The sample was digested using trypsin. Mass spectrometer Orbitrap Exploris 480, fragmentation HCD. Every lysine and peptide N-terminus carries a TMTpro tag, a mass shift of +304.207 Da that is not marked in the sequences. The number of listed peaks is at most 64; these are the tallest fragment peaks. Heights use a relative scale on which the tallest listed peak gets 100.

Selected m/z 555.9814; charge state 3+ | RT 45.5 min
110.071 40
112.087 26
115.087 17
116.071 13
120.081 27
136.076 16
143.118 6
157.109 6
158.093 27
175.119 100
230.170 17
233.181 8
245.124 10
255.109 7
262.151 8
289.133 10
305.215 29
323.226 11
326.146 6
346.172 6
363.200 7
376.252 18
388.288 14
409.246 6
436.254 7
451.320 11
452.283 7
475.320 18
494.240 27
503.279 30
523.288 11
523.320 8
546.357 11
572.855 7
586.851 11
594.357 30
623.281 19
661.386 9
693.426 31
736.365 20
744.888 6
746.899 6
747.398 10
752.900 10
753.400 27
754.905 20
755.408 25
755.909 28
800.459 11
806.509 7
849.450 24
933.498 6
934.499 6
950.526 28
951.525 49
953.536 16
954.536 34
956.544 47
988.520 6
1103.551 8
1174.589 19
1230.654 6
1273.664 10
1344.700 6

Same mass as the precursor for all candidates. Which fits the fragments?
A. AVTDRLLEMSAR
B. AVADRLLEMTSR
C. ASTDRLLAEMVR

AVADRLLEMTSR, labeled B. Counting the matched b and y ions gives 3 for A, 14 for B and 2 for C.

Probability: 99%
Assignments: immonium R-NH3 112.087, y1-H2O 157.109, y1-NH3 158.093, y1 175.119, y2-NH3 245.124, y2 262.151, intact tag 305.215, y3-NH3 346.172, y3 363.200, b1 376.252, b5²⁺ 409.246, b2 475.320, y4 494.240, y8²⁺ 503.279, b3 546.357, b8²⁺ 586.851, y5 623.281, b4 661.386, y6 736.365, b5-NH3 800.459, y7 849.450, y8-NH3 988.520, y9-NH3 1103.551, y10-NH3 1174.589, y11-NH3 1273.664